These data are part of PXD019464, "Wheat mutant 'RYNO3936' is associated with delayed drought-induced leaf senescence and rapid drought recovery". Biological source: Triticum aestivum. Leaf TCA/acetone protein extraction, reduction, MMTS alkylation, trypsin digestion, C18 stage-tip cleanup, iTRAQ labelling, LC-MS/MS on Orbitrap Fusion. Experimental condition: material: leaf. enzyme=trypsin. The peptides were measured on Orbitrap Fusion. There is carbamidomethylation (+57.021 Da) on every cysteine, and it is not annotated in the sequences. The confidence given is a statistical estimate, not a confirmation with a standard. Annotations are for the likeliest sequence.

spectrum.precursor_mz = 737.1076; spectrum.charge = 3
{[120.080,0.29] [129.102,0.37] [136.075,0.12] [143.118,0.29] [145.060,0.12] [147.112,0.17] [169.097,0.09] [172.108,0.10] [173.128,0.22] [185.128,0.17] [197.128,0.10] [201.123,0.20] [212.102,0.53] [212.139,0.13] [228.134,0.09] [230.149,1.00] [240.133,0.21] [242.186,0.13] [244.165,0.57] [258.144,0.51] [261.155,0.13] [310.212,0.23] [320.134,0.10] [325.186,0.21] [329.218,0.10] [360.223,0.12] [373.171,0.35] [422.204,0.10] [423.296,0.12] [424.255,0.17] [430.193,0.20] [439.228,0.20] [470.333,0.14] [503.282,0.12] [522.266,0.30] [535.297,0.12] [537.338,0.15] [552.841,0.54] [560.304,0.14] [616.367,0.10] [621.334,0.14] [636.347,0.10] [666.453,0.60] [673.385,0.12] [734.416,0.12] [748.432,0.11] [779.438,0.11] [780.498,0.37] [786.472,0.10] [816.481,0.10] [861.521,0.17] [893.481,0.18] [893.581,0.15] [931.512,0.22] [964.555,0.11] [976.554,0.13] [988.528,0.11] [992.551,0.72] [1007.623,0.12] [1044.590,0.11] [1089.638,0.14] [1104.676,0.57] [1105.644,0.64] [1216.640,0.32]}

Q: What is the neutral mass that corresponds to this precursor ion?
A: Computed: 2208.301 Da. Method: (m/z − 1.00728) × 3.

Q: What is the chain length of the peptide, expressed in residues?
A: 22 amino acid residues.

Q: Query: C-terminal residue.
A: Lysine, symbol K.

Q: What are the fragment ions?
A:
- y1 +K, 147.11
- y2 +P, 244.17
- y4 +LL, 470.33
- y6 +PV, 666.45
- y7 +N, 780.50
- y8 +I, 893.58
- y9 +N, 1007.62
- y10 +P, 1104.68
- y10²⁺, 552.84
- b2 +LS, 201.12
- b3 +G, 258.14
- b8, 779.44
- b10 +GG, 893.48
- b11 +V, 992.55
- b12 +I, 1105.64
- y1-H2O, 129.10
- b3-H2O, 240.13
- a2, 173.13
- a3, 230.15
- a11, 964.56
- int. SG, 145.06
- int. IA, 185.13
- int. PV, 197.13
- int. PN, 212.10
- int. NI, 228.13
- int. VIP, 310.21
- int. IPN, 325.19
- int. PVLL, 423.30
- int. VIPN, 424.26
- int. PNIN, 439.23

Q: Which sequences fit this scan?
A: LSGVTIAHGGVIPNINPVLLPK, 0.99

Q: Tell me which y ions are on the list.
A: y1, y2, y4, y6, y7, y8, y9 and y10.

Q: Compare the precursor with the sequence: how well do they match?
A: Theory gives m/z 737.1071; the error is then +0.7 ppm.

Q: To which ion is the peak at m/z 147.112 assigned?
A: The peak at m/z 147.112 is the ion y1, which here means the last residue (K), charge 1+.